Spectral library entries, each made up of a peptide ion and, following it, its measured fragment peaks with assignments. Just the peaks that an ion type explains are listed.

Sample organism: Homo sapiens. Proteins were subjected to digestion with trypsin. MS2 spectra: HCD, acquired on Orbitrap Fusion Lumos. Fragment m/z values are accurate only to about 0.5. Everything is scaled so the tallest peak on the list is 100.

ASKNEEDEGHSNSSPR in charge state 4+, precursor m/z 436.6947
131.06/18 a2; 159.05/17 b2; 255.11/17 y2-NH3; 272.11/27 y2; 392.66/28 y7++; 421.19/24 y8++; 446.26/27 y4; 485.73/18 y9++; 543.24/74 y10++; 558.36/72 y15+++
560.29/29 y5; 608.23/18 y11++; 647.31/100 y6; 648.27/23 y6 iso1; 672.30/23 y12++; 729.28/55 y13++; 784.37/16 y7
Confidence: almost certain, 99%